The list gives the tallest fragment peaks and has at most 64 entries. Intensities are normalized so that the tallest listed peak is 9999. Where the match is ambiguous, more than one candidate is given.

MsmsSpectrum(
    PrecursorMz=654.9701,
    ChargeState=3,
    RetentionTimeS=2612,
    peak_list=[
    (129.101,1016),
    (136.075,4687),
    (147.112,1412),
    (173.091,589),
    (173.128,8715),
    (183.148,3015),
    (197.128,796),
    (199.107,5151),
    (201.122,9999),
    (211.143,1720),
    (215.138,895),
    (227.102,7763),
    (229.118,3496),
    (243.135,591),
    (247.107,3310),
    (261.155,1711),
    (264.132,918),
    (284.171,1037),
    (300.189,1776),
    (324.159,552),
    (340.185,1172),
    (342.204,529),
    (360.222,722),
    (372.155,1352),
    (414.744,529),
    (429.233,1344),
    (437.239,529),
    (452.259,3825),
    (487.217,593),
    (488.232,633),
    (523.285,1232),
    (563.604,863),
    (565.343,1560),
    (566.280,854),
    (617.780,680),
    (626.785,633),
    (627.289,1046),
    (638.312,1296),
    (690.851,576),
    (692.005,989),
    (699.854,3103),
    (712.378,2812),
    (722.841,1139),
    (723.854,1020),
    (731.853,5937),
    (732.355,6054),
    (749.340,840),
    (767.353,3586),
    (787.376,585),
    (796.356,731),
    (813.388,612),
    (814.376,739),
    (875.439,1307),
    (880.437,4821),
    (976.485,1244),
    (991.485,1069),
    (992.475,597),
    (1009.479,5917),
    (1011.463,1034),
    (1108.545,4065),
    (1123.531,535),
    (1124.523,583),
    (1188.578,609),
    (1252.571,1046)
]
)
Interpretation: (pyro)-QYPEPIEM(ox)TYM(ox)LPAHK
Confidence in the match: 0.99
Molecular formula: C89H131N19O27S2
Calculated mass: 1961.8903 Da
Cleavages seen: 12 of 15
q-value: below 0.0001
From protein: Vitellogenin-6 (vit-6, P18948)
Residues: 990-1005
Protein's organism: Caenorhabditis elegans
Observed mass: 1961.888 Da
Order taken from the database: Q1-Y2, P5-I6, P13-A14
Explained peaks:
- 129.10: y1-H2O
- 136.08: imm(Y)
- 147.11: y1
- 247.11: a2
- 284.17: y2
- 340.19: internal EPI
- 372.16: b3
- 437.24: internal PEPI
- 452.26: y4
- 487.22: internal YPEP
- 563.60: y14+++
- 565.34: y5
- 566.28: internal PEPIE
- 617.78: y10-H2O++
- 626.79: y10++
- 699.85: y12-CH4SO++
- 712.38: y6
- 731.85: y12++
- 732.36: y12++ iso1
- 787.38: y13-H2O++
- 875.44: y7
- 976.49: y8
- 1123.53: y9
- 1252.57: y10

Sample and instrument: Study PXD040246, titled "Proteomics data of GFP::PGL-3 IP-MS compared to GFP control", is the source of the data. The sample analysed here came from Caenorhabditis elegans. Conditions of this sample: material: embryos; treatment: heat stress (26 °C); extract: GFP-Trap immunoprecipitation. Digestion was done with trypsin. MS2 spectra: HCD, acquired on Orbitrap Exploris 480.